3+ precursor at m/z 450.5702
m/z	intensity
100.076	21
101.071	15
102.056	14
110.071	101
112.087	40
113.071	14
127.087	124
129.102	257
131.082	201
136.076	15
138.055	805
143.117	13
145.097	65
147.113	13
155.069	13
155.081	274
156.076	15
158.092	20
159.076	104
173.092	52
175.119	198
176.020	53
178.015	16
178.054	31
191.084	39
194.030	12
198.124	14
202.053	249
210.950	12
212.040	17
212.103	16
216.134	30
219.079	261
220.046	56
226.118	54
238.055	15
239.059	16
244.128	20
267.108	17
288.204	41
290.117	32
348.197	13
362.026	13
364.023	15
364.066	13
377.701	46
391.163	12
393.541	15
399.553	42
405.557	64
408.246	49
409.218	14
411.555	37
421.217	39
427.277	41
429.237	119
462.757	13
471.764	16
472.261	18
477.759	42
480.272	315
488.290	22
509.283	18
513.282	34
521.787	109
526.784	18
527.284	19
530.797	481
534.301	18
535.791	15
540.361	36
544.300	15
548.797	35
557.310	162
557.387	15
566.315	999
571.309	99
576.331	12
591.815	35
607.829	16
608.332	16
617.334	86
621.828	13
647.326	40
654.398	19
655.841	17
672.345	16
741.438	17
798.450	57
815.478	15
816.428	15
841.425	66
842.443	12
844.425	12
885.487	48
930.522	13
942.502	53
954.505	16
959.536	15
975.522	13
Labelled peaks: y1 +R at 175.119, y2 +L at 288.204, y4 +LR at 557.387, y7 +GSN at 815.478, y7²⁺ at 408.246, y9 +GS at 959.536, y9²⁺ at 480.272, y10²⁺ +T at 530.797, y11²⁺ +A at 566.315, b2 +AM[+15.9949] at 219.079, b3 +A at 290.117, b4 +T at 391.163, y1-NH3 at 158.092, y3-NH3 at 427.277, y4-NH3 at 540.361, y5-NH3 at 654.398, y6-NH3 at 741.438, y8-NH3 at 885.487, y9-NH3 at 942.502, y9-NH3²⁺ at 471.764, y10-H2O²⁺ at 521.787, y11-H2O²⁺ at 557.310, b2-CH4SO at 155.081, b3-CH4SO at 226.118, a2 at 191.084, p-CH4SO³⁺ at 429.237, int(AT-CO) at 145.097, int(AT) at 173.092, Imm-R-NH3 at 112.087, y9-NH3²⁺ isotope at 472.261
Rank 1: AM[+15.9949]ATGSGSNLRLR
How sure: secure
Modified residues: oxidation on M2; Calculated mass: 1348.6881 Da; Precursor error: +0.5 ppm; Taxon: Homo sapiens; Stretches of unproven order: A1-M2, G5-S6, G7-N9, L10-R11
Apparently also in the isolation window: SADSKQDLLSHEQKGR, charge 4, m/z 450.48; its peaks: b2 at 159.076, y4 at 488.290, y5 at 617.334, y7 at 841.425, y8 at 954.505

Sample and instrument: The sample was sourced from Homo sapiens. Protease for the digest: trypsin. Peptides were fragmented with HCD.